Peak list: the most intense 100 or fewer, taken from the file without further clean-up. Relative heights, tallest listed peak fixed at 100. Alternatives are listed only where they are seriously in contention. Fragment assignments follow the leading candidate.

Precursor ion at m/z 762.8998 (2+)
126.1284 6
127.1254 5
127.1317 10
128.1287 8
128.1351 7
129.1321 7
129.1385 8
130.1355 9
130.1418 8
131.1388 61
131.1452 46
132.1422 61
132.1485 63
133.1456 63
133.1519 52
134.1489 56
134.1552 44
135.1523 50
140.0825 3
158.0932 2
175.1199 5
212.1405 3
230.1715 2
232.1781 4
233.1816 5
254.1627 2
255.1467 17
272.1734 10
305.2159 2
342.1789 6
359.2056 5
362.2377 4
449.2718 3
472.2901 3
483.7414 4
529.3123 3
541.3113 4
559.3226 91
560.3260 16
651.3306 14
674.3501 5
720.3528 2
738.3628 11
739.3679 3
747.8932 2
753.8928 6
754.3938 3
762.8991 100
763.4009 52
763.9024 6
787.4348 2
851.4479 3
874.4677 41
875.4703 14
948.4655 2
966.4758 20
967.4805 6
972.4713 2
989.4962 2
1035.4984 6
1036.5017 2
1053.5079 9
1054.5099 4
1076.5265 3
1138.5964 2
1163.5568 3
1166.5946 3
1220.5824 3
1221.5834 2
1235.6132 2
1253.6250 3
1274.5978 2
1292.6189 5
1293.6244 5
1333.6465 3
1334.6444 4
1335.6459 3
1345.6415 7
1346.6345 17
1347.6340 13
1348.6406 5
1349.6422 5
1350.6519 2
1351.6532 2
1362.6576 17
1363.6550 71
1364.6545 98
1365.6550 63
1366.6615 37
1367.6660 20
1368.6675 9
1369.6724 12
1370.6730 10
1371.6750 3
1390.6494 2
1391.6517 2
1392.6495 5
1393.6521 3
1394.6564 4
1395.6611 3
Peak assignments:
175.1199 y1 +R
272.1734 y2 +P
359.2056 y3 +S
472.2901 y4 +L
559.3226 y5 +S
674.3501 y6 +D
787.4348 y7 +L
874.4677 y8 +S
989.4962 y9 +D
1076.5265 y10 +S
1163.5568 y11 +S
362.2377 b1 +[TMTpro]-G
449.2718 b2 +S
651.3306 b4 +SD
738.3628 b5 +S
851.4479 b6 +L
966.4758 b7 +D
1053.5079 b8 +S
1166.5946 b9 +L
1253.6250 b10 +S
158.0932 y1-NH3
254.1627 y2-H2O
255.1467 y2-NH3
342.1789 y3-NH3
541.3113 y5-H2O
972.4713 y9-NH3
720.3528 b5-H2O
948.4655 b7-H2O
1035.4984 b8-H2O
1235.6132 b10-H2O
1138.5964 a9
753.8928 prec-H2O++
762.8991 prec++
305.2159 cleaved tag
126.1284 tag reporter
127.1254 tag reporter
127.1317 tag reporter
128.1287 tag reporter
128.1351 tag reporter
129.1321 tag reporter
129.1385 tag reporter
130.1355 tag reporter
130.1418 tag reporter
131.1388 tag reporter
131.1452 tag reporter
132.1422 tag reporter
132.1485 tag reporter
133.1456 tag reporter
133.1519 tag reporter
134.1489 tag reporter
134.1552 tag reporter
135.1523 tag reporter
560.3260 y5 isotope
739.3679 b5 isotope
754.3938 prec-H2O++ isotope
763.4009 prec++ isotope
763.9024 prec++ 2nd isotope
875.4703 y8 isotope
967.4805 b7 isotope
1036.5017 b8-H2O isotope
1054.5099 b8 isotope
Sequence: [TMTpro]-GSSDSLDSLSPR
Estimated confidence: 99%
Elemental formula: C56[13C]7H106N16[15N]2O25
Theoretical neutral mass: 1523.7752 Da
Error: +6.5 ppm
Matched intensity: 70%
Organism: Mus musculus
Observed mass: 1523.785 Da

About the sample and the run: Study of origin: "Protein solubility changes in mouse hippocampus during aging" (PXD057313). Species: Mus musculus. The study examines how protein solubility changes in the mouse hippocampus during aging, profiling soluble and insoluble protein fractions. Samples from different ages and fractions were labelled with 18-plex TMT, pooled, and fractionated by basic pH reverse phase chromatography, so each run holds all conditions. Sample conditions: run type: fraction series; material: hippocampus; fraction: 27. Proteolytic enzyme: trypsin. The fragmentation method was HCD, and the measurements were made on Orbitrap Exploris 480.